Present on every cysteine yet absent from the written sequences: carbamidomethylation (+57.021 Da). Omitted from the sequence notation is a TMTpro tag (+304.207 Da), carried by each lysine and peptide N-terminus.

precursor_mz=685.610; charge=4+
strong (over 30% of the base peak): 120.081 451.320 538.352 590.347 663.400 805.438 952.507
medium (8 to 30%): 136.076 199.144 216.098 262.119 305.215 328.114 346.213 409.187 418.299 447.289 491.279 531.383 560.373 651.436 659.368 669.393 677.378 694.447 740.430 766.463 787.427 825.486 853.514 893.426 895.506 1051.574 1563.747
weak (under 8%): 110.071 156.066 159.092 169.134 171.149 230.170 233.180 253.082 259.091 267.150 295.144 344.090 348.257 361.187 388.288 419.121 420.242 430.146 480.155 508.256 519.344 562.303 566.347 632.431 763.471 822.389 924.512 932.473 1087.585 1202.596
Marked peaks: 120.081 -> imm F, 216.098 -> int. SQ, 305.215 -> whole tag, 420.242 -> b1, 451.320 -> y1, 491.279 -> b2, 538.352 -> y2, 590.347 -> b3, 659.368 -> b4-H2O, 669.393 -> y3, 677.378 -> b4, 740.430 -> y4, 787.427 -> b5-H2O, 805.438 -> b5, 853.514 -> y5, 924.512 -> a6, 952.507 -> b6, 1051.574 -> b7
ID: N[+0.9840]AVSQFVSSMSASADVLAMSK
Reliability: near certain
Mods: deamidation on N1
Elemental formula: C105[13C]14H197N25[15N]4O39S2
Calculated monoisotopic mass: 2738.4116 Da
Source protein: Cytochrome b-c1 complex subunit Rieske, mitochondrial (Uqcrfs1, P20788)
Location: 131-151
Taxon: Rattus norvegicus
Order taken from the database: S8-V16

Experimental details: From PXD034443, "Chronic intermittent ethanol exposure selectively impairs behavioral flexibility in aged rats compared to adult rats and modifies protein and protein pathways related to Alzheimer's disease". The origin of the sample is Rattus norvegicus. The sample: material: hippocampus; time: aged (70 weeks old at start); tmt mix: ethanol gavage and water gavage rats; fraction: 15. The peptides come from proteins digested with trypsin. Measured on Q Exactive HF.